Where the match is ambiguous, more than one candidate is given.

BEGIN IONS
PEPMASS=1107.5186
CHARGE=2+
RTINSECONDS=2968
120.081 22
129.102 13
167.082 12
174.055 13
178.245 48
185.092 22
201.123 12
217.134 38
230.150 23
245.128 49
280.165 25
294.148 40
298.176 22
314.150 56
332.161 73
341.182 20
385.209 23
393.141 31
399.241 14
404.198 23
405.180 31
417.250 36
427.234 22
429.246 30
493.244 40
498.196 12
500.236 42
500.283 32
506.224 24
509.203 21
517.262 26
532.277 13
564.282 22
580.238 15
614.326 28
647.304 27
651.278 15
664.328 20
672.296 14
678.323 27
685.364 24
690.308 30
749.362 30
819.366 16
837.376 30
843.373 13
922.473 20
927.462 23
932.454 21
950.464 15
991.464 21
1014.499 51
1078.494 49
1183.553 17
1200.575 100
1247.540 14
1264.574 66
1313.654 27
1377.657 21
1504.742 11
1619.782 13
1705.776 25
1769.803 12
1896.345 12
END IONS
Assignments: 120.081 is immonium F | 129.102 is y1-H2O | 167.082 is internal PS-H2O | 185.092 is internal PS | 201.123 is internal SI | 217.134 is a2 | 230.150 is y2-CH4SO | 245.128 is b2 | 280.165 is internal PSI-H2O | 294.148 is y2 | 298.176 is internal PSI | 314.150 is b3-H2O | 332.161 is b3 | 385.209 is internal PSIS | 393.141 is internal SDW(kyn) | 404.198 is y3-H2O | 405.180 is y3-NH3 | 427.234 is b4-H2O | 429.246 is y4-CH4SO | 493.244 is y4 | 500.236 is internal PSISD | 500.283 is y5-CH4SO | 506.224 is internal ISDW(kyn) | 532.277 is b5 | 564.282 is y5 | 614.326 is y6-CH4SO | 647.304 is b6 | 678.323 is y6 | 685.364 is y7-CH4SO | 690.308 is internal PSISDW(kyn) | 749.362 is y7 | 819.366 is b7-H2O | 837.376 is b7 | 922.473 is a8 | 927.462 is y9-CH4SO | 932.454 is b8-H2O | 950.464 is b8 | 991.464 is y9 | 1014.499 is y10-CH4SO | 1078.494 is y10 | 1200.575 is y11-CH4SO | 1247.540 is y11-NH3 | 1264.574 is y11 | 1313.654 is y12-CH4SO | 1377.657 is y12 | 1769.803 is y15
Assignment: FPSISDW(kyn)IWSNQANAAQM(ox)K, very likely, 90%
Formula: C98H144N26O31S
Matched intensity: 80%
Bonds covered: 14 of 18
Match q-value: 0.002
Measured neutral mass: 2213.023 Da

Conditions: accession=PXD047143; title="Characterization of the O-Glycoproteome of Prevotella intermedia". Sample species: Prevotella intermedia ATCC 25611 = DSM 20706. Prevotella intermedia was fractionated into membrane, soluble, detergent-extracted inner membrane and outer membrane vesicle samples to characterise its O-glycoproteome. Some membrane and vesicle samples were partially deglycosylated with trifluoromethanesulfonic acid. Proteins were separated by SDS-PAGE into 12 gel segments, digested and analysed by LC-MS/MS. Conditions of this sample: strain: ATCC 25611. For digestion, trypsin was used. Recorded on Orbitrap Fusion Lumos.